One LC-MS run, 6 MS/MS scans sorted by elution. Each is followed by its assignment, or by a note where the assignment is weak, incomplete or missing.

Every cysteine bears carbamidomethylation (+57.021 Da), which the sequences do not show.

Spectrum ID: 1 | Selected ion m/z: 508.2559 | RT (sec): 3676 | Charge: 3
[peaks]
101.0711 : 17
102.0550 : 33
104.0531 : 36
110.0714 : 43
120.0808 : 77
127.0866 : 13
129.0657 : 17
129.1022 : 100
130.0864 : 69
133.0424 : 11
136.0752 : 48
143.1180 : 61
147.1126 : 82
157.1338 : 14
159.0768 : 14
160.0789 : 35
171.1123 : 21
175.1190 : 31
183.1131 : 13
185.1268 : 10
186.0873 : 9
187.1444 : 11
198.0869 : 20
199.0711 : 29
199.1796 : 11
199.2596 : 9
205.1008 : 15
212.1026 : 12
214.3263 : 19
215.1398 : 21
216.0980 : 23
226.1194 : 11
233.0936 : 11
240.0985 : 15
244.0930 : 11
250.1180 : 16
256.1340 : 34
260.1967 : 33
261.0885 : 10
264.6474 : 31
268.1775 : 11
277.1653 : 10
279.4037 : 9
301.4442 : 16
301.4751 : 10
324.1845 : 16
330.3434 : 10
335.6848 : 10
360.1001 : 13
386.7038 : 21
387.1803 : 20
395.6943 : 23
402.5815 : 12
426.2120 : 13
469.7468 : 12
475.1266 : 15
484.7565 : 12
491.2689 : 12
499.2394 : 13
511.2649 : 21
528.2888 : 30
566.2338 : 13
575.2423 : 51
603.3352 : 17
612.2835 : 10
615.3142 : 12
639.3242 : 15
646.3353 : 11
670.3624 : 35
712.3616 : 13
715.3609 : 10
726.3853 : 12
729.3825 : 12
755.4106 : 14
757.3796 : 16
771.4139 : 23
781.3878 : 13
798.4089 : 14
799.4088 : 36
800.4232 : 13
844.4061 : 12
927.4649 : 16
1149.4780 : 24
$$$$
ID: KRQDFDEDDILK isolated at M+1, probability 99%
Labelled peaks: 147.1126 (y1); 260.1967 (y2); 187.1444 (y3(2+)); 603.3352 (y5); 528.2888 (b4); 264.6474 (b4(2+)); 395.6943 (b6(2+)); 1149.4780 (b9); 575.2423 (b9(2+)); 129.1022 (y1-18); 130.0864 (y1-17); 268.1775 (b2-17); 511.2649 (b4-17); 256.1340 (b4-17(2+)); 387.1803 (b6-17(2+)); 566.2338 (b9-18(2+)); 475.1266 (int DEDD); 101.0711 (imm Q); 102.0550 (imm E); 120.0808 (imm F)

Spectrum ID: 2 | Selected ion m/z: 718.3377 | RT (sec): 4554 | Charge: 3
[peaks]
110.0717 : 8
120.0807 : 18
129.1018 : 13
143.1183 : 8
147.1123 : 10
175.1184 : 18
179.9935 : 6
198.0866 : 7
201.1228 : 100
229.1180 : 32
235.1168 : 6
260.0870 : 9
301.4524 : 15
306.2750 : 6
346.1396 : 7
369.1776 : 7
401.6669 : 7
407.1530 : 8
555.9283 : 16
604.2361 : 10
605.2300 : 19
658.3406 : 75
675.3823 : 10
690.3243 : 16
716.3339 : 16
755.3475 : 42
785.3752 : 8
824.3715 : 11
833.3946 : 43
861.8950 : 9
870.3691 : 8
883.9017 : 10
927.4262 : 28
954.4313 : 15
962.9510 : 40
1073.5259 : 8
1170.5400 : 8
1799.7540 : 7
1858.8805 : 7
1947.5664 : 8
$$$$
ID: DIASTPHELYRN[Deamidated]NYATMR, probability 85%; alternatively other, probability 15%
Labelled peaks: 175.1184 (y1); 755.3475 (y6); 870.3691 (y7); 716.3339 (y11(2+)); 833.3946 (y13(2+)); 883.9017 (y14(2+)); 927.4262 (y15(2+)); 962.9510 (y16(2+)); 229.1180 (b2); 954.4313 (y16-17(2+)); 369.1776 (b4-18); 201.1228 (a2); 235.1168 (int PH); 110.0717 (imm H)

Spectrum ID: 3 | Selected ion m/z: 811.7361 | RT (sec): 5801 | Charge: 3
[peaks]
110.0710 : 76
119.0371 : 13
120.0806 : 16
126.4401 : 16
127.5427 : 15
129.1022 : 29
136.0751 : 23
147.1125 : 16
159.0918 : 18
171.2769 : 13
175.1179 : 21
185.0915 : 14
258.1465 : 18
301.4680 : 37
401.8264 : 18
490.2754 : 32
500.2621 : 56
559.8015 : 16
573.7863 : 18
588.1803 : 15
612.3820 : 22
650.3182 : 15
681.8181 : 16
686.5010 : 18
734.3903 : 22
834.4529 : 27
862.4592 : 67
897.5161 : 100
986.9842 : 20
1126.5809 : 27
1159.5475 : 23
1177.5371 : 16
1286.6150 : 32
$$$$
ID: RFSVPFQHFCGGDPSTPIQVR isolated at M+1, probability 90%
Labelled peaks: 175.1179 (y1); 612.3820 (y5); 897.5161 (y8); 1126.5809 (y11); 1286.6150 (y12); 490.2754 (b4); 734.3903 (b6); 862.4592 (b7); 500.2621 (b8(2+)); 573.7863 (b9(2+)); 185.0915 (int PS); 110.0710 (imm H); 120.0806 (imm F)

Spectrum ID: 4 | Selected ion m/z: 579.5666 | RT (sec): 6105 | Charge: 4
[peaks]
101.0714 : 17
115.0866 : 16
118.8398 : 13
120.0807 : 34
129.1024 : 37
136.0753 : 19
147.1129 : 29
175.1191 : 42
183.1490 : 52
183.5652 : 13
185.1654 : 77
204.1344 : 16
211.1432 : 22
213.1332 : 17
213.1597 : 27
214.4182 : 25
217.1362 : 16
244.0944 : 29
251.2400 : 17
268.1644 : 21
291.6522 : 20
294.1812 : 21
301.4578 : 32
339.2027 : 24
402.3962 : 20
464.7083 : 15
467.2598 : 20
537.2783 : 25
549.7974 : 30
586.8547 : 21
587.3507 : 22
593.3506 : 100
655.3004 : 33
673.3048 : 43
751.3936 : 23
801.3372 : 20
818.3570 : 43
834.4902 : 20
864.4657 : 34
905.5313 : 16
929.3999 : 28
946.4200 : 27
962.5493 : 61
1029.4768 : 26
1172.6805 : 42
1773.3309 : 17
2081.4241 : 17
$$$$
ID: RAPTCSLDGALPLGAQIPALHR isolated at M+1, probability 90%
Labelled peaks: 175.1191 (y1); 213.1332 (y3(2+)); 593.3506 (y5); 834.4902 (y7); 905.5313 (y8); 962.5493 (y9); 1172.6805 (y11); 586.8547 (y11(2+)); 673.3048 (b6); 1029.4768 (b10); 655.3004 (b6-18); 244.0944 (int DGA); 268.1644 (int PLG); 339.2027 (int QIP); 467.2598 (int PLGAQ); 101.0714 (imm Q); 587.3507 (y11(2+)+i)

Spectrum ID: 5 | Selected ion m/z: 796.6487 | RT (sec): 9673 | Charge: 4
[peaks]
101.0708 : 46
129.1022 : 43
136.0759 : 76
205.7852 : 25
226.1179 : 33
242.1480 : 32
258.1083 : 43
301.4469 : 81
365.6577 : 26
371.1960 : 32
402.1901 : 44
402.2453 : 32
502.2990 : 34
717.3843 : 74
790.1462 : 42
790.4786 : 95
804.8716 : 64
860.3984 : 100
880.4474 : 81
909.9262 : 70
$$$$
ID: ESWHGKPLPQNMADQVIQEIYSQIQNK isolated at M+2, probability 60%; alternatively other, probability 40%
Labelled peaks: 502.2990 (y4); 717.3843 (y6); 880.4474 (y7); 860.3984 (b15(2+)); 909.9262 (b16(2+)); 129.1022 (y1-18); 226.1179 (int PQ); 242.1480 (int IQ); 258.1083 (int QE); 101.0708 (imm Q); 136.0759 (imm Y)

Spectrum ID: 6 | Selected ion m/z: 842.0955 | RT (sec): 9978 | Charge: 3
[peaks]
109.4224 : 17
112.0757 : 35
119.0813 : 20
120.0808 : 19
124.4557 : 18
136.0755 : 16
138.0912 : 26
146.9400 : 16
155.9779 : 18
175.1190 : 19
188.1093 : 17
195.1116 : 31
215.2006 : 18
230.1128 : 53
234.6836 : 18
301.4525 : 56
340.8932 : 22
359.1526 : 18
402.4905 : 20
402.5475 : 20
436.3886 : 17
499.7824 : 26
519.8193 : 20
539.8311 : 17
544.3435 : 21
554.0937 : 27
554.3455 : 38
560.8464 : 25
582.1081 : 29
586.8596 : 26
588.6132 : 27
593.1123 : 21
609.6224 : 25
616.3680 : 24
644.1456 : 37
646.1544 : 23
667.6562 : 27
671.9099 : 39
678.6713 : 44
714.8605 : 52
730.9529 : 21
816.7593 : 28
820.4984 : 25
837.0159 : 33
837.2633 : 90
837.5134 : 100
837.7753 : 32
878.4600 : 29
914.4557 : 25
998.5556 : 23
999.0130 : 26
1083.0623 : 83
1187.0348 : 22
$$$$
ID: TQEPAGLAVIDWEDWRPVWVR isolated at M+1, probability 90%
Labelled peaks: 175.1190 (y1); 998.5556 (y7); 499.7824 (y7(2+)); 714.8605 (y10(2+)); 878.4600 (y13(2+)); 999.0130 (y16(2+)); 1083.0623 (y18(2+)); 230.1128 (b2); 359.1526 (b3)

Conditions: The sample was obtained from Sus scrofa domesticus. The peptides come from proteins digested with trypsin. Instrument: Q Exactive HF (fragmentation by HCD).